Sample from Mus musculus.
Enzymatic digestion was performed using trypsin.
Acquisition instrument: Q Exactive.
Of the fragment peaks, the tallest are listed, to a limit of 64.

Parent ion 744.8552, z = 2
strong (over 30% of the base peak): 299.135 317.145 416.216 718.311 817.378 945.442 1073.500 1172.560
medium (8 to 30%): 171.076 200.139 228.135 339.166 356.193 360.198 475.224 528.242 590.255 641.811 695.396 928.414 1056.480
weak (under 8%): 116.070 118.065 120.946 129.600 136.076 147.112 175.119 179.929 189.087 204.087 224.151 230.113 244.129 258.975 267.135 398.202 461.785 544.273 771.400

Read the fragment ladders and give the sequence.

Since the precursor at m/z 744.8552 has charge 2+, its neutral mass is 1487.696 Da.

From the C-terminus, the y series, with water plus one proton (19.018) as its origin:
y1 175.119: +156.101 = R
y3 360.198: +185.079 = a gap (could be A + N, or G + Q, in either order)
y4 475.224: +115.026 = D
y5 590.255: +115.031 = D
y6 718.311: +128.056 = Q
y7 817.378: +99.067 = V
y8 945.442: +128.064 = Q
y9 1073.500: +128.058 = Q
y10 1172.560: +99.060 = V
From the last y ion to the intact peptide (MH+): 316.14 = an open gap

Beginning at a proton (1.007), read the b ions from the N-terminus:
b2 189.087: +188.080 = a gap (could be G + M, or S + T, in either order)
b3 317.145: +128.058 = Q
b4 416.216: +99.071 = V
b5 544.273: +128.057 = Q
b7 771.400: +227.127 = a gap (could be A + R, or L/I + N, or Q + V, in either order)

Result: [188.080 Da]QVQQVQDD[185.079 Da]R, incomplete where a mass is shown.

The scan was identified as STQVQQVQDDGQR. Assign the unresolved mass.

- ST: calculated 188.080, observed 188.080
- GQ: calculated 185.080, observed 185.079
Whole peptide: calculated 1487.696 Da, measured 1487.696.

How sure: secure, 99%
Labelled peaks: b2-H2O = 171.076, y1 = 175.119, b2 = 189.087, internal-QV-CO = 200.139, internal-QV = 228.135, internal-TQ = 230.113, b3-H2O = 299.135, b3 = 317.145, internal-QVQ = 356.193, y3 = 360.198, b4-H2O = 398.202, b4 = 416.216, y4 = 475.224, y9-H2O^2 = 528.242, b5 = 544.273, y5 = 590.255, y11-H2O^2 = 641.811, y6 = 718.311, b7 = 771.400, y7 = 817.378, y8-NH3 = 928.414, y8 = 945.442, y9-NH3 = 1056.480, y9 = 1073.500, y10 = 1172.560